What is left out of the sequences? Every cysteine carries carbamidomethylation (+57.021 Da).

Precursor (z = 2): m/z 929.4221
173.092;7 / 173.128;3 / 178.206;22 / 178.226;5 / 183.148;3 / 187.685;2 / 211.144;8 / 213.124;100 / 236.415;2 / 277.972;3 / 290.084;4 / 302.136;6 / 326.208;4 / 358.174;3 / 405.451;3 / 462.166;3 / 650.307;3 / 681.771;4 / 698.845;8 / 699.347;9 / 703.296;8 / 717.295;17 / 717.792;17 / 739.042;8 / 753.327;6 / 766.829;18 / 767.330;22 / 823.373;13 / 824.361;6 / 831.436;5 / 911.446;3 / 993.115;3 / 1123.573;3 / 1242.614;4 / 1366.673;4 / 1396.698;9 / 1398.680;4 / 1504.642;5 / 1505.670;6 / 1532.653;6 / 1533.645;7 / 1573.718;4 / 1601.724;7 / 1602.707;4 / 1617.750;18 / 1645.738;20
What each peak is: 213.124: y2 +PP; 326.208: y3 +L; 1242.614: y12; 1396.698: y14 +PG; 173.092: b2 +TA; 302.136: b3 +E; 462.166: b4 +C; 1532.653: b15; 1645.738: b16 +L; 1504.642: a15; 1533.645: b15 isotope
Leading candidate: TAECPGPAQDASPLVLPP and a calcium ion in place of two protons (+37.947 Da), position not fixed by the fragments
Confidence: 40%

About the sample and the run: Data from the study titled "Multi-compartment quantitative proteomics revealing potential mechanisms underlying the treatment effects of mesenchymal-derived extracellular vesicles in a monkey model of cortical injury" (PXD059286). organism=Macaca mulatta. The sample: material: depleted plasma; health: cortical injury of primary motor cortex; time: 14 days after injury (before second infusion). The protein sample was treated with trypsin for digestion. Data were collected with HCD fragmentation on Orbitrap Fusion Lumos.